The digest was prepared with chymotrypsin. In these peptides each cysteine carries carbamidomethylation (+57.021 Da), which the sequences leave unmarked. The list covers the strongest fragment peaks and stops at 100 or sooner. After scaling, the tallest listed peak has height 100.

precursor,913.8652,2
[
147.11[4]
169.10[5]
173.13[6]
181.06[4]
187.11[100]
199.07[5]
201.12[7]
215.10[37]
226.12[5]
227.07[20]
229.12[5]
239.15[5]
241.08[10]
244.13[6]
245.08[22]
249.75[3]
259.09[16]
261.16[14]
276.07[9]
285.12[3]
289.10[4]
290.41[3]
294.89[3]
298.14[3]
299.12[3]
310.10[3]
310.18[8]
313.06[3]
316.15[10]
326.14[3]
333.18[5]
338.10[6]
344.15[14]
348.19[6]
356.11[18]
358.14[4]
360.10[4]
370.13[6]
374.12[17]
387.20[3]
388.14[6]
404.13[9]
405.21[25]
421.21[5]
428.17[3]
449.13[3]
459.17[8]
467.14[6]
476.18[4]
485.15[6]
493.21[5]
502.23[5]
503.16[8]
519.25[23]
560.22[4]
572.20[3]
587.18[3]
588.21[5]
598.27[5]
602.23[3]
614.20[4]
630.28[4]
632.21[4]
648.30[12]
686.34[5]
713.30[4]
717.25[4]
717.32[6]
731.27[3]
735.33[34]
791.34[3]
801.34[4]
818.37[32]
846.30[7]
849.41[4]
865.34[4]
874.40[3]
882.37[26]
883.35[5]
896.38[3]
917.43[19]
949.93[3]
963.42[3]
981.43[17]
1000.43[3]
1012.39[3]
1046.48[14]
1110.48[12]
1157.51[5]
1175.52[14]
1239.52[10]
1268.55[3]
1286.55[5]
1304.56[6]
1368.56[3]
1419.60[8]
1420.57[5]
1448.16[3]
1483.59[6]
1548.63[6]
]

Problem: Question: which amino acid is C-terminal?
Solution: That is lysine (K).

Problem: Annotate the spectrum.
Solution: 147.11 is y(1) +K, 261.16 is y(2) +N, 348.19 is y(3) +S, 405.21 is y(4) +G, 519.25 is y(5) +N, 648.30 is y(6) +E, 735.33 is y(7) +S, 882.37 is y(8) +M[+15.9949], 981.43 is y(9) +V, 1110.48 is y(10) +E, 1239.52 is y(11) +E, 1368.56 is y(12) +E, 1483.59 is y(13) +D, 215.10 is b(2) +DV, 344.15 is b(3) +E, 459.17 is b(4) +D, 588.21 is b(5) +E, 717.25 is b(6) +E, 846.30 is b(7) +E, 244.13 is y(2)-NH3, 387.20 is y(4)-H2O, 502.23 is y(5)-NH3, 630.28 is y(6)-H2O, 717.32 is y(7)-H2O, 818.37 is y(8)-CH4SO, 865.34 is y(8)-NH3, 917.43 is y(9)-CH4SO, 963.42 is y(9)-H2O, 1046.48 is y(10)-CH4SO, 1175.52 is y(11)-CH4SO, 1304.56 is y(12)-CH4SO, 1419.60 is y(13)-CH4SO, 1548.63 is y(14)-CH4SO, 326.14 is b(3)-H2O, 187.11 is a(2), 316.15 is a(3), 560.22 is a(5), 201.12 is internal VE-CO, 227.07 is internal ED-H2O, 229.12 is internal VE, 241.08 is internal EE-H2O, 245.08 is internal ED, 259.09 is internal EE, 356.11 is internal EDE-H2O, 370.13 is internal EEE-H2O, 374.12 is internal EDE, 388.14 is internal EEE, 503.16 is internal EDEE

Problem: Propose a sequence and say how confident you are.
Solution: DVEDEEEVM[+15.9949]SENGSNK (0.99)

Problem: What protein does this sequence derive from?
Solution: Synaptonemal complex protein 4 (syp-4, Q9N5K3), residues 476 to 491.